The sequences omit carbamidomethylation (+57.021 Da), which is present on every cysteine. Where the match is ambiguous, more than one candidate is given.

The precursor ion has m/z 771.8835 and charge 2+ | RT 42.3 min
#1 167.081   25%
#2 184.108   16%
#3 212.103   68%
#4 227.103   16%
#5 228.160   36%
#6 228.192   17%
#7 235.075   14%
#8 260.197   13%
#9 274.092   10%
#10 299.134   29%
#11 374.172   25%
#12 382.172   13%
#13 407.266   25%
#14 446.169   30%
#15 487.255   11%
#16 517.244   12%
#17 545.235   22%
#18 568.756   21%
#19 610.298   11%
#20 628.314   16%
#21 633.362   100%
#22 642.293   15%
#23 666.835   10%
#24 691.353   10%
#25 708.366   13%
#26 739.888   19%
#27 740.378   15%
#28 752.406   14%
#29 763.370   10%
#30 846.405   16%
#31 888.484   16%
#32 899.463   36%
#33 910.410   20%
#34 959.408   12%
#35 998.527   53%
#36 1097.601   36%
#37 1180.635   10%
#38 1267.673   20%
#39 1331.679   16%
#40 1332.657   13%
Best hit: PNSM[Oxidation]VVEHPEFLK (almost certain, 99%)
Precursor mass error: -1.5 ppm
Matched intensity: 77%
Backbone bonds with an ion: 8 of 12
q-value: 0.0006
Species: Homo sapiens
Precursor neutral mass: 1541.752 Da
Order not fixed by the main ion series: P1-N2, E7-H8, P9-E10, L12-K13
Fragment matches:
| m/z | ion |
|---|---|
| 184.108 | a2 |
| 212.103 | b2 |
| 227.103 | int. PE |
| 235.075 | int. SM[Oxidation] |
| 260.197 | y2 |
| 299.134 | b3 |
| 374.172 | int. PEF |
| 382.172 | b4-CH4SO |
| 407.266 | y3 |
| 446.169 | b4 |
| 487.255 | int. PEFL |
| 517.244 | a5 |
| 545.235 | b5 |
| 568.756 | b10++ |
| 633.362 | y5 |
| 642.293 | b11++ |
| 739.888 | precursor-CH4SO++ |
| 752.406 | y6-H2O |
| 763.370 | precursor-NH3++ |
| 899.463 | y7 |
| 910.410 | b8 |
| 998.527 | y8 |
| 1097.601 | y9 |
| 1180.635 | y10-CH4SO |
| 1267.673 | y11-CH4SO |
| 1331.679 | y11 |
| 1332.657 | b12-CH4SO |

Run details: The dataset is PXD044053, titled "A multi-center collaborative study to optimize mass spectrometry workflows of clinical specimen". The origin of the sample is Homo sapiens. Protease used: trypsin. Fragmentation type: HCD.